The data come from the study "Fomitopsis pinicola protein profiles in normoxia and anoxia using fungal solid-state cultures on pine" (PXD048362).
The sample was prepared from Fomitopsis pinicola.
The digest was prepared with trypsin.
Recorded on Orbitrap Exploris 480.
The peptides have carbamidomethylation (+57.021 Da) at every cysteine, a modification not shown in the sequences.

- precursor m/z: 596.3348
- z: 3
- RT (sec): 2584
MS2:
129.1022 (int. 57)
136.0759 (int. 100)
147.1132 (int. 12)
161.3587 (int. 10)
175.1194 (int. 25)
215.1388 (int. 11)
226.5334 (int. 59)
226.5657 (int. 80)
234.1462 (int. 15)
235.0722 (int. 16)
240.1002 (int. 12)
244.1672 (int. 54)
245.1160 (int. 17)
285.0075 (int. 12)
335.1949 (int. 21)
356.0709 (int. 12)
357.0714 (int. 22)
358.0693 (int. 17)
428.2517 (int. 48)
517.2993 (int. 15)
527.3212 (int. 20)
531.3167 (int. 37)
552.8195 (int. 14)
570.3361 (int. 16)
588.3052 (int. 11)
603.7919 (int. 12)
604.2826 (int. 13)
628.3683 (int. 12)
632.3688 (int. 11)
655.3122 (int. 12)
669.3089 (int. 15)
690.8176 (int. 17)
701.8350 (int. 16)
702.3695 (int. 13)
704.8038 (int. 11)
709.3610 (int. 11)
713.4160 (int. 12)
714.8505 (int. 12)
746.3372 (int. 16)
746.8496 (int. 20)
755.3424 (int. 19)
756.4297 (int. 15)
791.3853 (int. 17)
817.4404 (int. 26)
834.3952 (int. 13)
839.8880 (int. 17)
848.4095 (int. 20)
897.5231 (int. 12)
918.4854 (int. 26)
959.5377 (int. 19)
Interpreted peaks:
  129.1022 y1-H2O
  147.1132 y1
  234.1462 y2
  335.1949 y3
  531.3167 y5
  628.3683 b6
  632.3688 y6
  756.4297 b7
  817.4404 y8
  918.4854 y9
Putative peptide: ASKVLEQLTGQTPVTSK
Match confidence: high
Alternatives: -
Chemical formula: C77H135N21O27
Mass error: -0.6 ppm
Explained intensity: 21%
Cleavages seen: 9 of 16
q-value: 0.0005